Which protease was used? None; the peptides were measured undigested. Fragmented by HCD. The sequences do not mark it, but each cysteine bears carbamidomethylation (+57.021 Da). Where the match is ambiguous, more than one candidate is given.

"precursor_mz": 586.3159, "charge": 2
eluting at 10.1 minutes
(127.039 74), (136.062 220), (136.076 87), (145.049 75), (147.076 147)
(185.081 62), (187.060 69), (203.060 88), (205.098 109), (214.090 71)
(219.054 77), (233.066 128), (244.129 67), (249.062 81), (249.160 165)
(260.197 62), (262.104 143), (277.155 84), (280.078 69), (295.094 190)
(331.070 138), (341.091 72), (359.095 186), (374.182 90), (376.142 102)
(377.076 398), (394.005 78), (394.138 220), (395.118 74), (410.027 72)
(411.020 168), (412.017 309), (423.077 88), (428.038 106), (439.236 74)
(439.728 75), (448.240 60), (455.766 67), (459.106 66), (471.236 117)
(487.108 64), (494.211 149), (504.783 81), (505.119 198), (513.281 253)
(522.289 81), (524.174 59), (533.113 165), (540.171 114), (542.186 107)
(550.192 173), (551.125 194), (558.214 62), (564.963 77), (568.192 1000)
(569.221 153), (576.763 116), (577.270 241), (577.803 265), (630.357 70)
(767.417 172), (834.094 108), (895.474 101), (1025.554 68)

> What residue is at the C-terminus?
That is glutamine (Q).

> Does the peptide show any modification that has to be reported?
Modifications to report: none.

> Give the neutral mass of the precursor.
1170.617 Da, which is the difference m/z − 1.00728 multiplied by 2.

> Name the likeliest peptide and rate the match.
YLQHRVLDQ
Estimated confidence: 0.99
Other possibilities: none found

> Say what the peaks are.
precursor-NH3++ 577.80
b8++ 513.28
y6 767.42
a2 249.16
y1 147.08
y2 262.10
y7 895.47
imm Y 136.08
b2 277.16
y8++ 504.78
y7-NH3++ 439.73
y7-H2O++ 439.24
y5 630.36
b8 1025.55
b7++ 455.77
y7++ 448.24

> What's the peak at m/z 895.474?
m/z 895.474 corresponds to y7, i.e. the last 7 residues (QHRVLDQ), charge 1+.

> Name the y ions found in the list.
y1, y2, y5, y6, y7 and y8.

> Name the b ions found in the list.
b2, b7 and b8.